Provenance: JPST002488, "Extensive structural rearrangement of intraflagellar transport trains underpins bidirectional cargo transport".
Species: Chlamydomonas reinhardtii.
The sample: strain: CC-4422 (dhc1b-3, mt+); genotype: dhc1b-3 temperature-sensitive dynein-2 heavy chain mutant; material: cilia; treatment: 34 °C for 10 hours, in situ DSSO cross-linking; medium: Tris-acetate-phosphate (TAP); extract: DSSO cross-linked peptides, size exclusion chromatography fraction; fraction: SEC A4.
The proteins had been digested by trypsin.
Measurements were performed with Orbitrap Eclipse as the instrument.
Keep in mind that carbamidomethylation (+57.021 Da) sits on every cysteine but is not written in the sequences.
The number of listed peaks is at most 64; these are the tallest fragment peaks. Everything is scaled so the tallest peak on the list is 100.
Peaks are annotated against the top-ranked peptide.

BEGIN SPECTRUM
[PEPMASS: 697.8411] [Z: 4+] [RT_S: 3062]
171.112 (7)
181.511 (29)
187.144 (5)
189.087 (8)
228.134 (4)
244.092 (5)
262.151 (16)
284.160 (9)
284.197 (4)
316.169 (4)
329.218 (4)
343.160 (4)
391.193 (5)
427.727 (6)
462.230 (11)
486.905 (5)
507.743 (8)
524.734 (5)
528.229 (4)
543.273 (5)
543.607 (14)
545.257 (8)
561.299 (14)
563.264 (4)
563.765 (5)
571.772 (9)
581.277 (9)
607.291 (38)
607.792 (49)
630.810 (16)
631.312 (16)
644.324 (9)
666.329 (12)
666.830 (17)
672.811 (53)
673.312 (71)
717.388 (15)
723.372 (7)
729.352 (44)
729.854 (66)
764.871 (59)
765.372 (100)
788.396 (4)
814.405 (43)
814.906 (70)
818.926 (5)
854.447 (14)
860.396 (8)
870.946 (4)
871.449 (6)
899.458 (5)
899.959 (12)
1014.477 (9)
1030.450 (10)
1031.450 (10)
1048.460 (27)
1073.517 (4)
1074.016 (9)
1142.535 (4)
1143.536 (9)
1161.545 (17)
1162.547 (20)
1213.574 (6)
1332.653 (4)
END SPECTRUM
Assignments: 262.151 -> y2 | 391.193 -> y3 | 462.230 -> y4 | 561.299 -> y5 | 717.388 -> y7 | 854.447 -> y8 | 427.727 -> y8++ | 1014.477 -> y9 | 507.743 -> y9++ | 1142.535 -> y10 | 571.772 -> y10++ | 1213.574 -> y11 | 607.291 -> y11++ | 672.811 -> y12++ | 729.352 -> y13++ | 764.871 -> y14++ | 814.405 -> y15++ | 543.273 -> y15+++ | 870.946 -> y16++ | 899.458 -> y17++ | 189.087 -> b2 | 545.257 -> b5 | 644.324 -> b6 | 860.396 -> b8 | 1048.460 -> b10 | 1161.545 -> b11 | 563.264 -> y10-NH3++ | 284.160 -> b3-H2O | 528.229 -> b5-NH3 | 1030.450 -> b10-H2O | 1143.536 -> b11-H2O | 171.112 -> internal GI | 228.134 -> internal IN | 244.092 -> internal NE | 284.197 -> internal IVA | 316.169 -> internal ALM | 343.160 -> internal NEV | 563.765 -> y10-NH3++ M+1 | 607.792 -> y11++ M+1 | 673.312 -> y12++ M+1 | 729.854 -> y13++ M+1 | 765.372 -> y14++ M+1 | 814.906 -> y15++ M+1 | 871.449 -> y16++ M+1 | 1031.450 -> b10-H2O M+1 | 1162.547 -> b11 M+1
Hits:
1) STINEVTDMGIVALMAQCHGVVAESR, 99%
Modifications: only the fixed ones
Elemental formula: C115H194N34O40S3
Error: -0.0 ppm
Matched intensity: 84%
Cleavages seen: 19 of 25
Source protein: Uncharacterized protein (CHLRE_17g740261v5, A0A2K3CRP4)
Protein positions: 359-384
Organism: Chlamydomonas reinhardtii
Stretches of unproven order: S1-T2, I3-E5, T7-D8, G20-V21, S25-R26